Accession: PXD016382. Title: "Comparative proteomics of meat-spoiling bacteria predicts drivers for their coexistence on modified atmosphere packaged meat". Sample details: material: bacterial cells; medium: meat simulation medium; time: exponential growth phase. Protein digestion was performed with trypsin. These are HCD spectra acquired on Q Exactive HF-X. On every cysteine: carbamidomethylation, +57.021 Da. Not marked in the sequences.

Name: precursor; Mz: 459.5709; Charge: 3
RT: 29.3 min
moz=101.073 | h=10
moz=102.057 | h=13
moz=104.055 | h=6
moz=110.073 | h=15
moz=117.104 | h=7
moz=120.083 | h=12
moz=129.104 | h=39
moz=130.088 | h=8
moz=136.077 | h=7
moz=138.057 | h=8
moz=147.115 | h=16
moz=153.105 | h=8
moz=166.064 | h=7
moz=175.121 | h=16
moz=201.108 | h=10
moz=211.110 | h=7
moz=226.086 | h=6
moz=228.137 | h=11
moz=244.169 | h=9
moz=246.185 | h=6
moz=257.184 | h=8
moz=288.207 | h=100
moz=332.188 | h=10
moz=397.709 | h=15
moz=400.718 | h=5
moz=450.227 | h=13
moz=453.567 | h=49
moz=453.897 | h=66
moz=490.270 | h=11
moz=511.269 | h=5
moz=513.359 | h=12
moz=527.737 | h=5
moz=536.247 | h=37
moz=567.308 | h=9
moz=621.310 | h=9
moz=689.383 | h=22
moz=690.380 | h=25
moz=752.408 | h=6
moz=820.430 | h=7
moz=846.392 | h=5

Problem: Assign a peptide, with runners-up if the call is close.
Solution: QDKRPMMSDIR
Confidence: confident

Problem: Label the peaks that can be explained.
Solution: 101.073 is a1, 104.055 is imm. M, 175.121 is y1, 226.086 is b2-H2O, 288.207 is y2, 453.567 is precursor-H2O+++, 453.897 is precursor-NH3+++, 490.270 is y4, 511.269 is b4-NH3, 536.247 is b9-H2O++, 567.308 is y9++, 621.310 is y5

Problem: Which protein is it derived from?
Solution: Replicative DNA helicase (dnaC, A0A1D2LGJ3, Brochothrix thermosphacta), residues 370 to 380.

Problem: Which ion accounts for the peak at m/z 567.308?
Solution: The signal at m/z 567.308 is annotated y9++: the last 9 residues (KRPMMSDIR), charge 2+.

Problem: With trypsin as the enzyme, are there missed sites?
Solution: 1, namely after K3.